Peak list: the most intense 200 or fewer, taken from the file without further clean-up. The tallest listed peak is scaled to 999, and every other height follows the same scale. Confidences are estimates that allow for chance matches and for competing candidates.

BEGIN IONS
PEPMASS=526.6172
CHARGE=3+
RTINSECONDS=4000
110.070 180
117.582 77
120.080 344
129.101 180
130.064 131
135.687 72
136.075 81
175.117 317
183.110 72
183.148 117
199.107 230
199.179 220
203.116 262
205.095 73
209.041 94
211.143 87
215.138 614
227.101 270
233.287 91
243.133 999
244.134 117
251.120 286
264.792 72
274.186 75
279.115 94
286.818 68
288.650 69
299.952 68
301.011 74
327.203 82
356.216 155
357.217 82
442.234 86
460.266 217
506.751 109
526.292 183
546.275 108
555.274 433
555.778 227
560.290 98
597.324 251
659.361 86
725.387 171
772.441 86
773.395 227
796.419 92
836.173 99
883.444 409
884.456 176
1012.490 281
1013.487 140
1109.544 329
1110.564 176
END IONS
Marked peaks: 110.070 -> immonium H | 175.117 -> y(1) | 183.148 -> internal LP-CO | 199.107 -> internal PE-CO | 211.143 -> internal LP | 215.138 -> a(2) | 227.101 -> internal PE | 243.133 -> b(2) | 244.134 -> b(2) isotope | 274.186 -> y(2) | 356.216 -> b(3) | 357.217 -> b(3) isotope | 442.234 -> y(7)++ | 460.266 -> y(3) | 506.751 -> y(8)++ | 546.275 -> y(9)-H2O++ | 555.274 -> y(9)++ | 555.778 -> y(9)++ isotope | 597.324 -> y(4) | 659.361 -> y(11)-H2O++ | 725.387 -> y(5) | 796.419 -> y(6) | 883.444 -> y(7) | 884.456 -> y(7) isotope | 1012.490 -> y(8) | 1013.487 -> y(8) isotope | 1109.544 -> y(9)
Peptide call: LELLPESAQHWVR
Certainty: very high, 99%
Modified residues: none
Monoisotopic mass: 1576.8362 Da
Share of listed intensity explained: 65%
Backbone bonds with an ion: 11 of 12
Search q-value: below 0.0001
Measured neutral mass: 1576.830 Da
Order taken from the database: L1-E2

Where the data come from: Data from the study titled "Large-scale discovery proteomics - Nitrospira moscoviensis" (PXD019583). In terms of species, the sample is from Nitrospira moscoviensis. Digestion protease: trypsin. MS instrument: Q Exactive.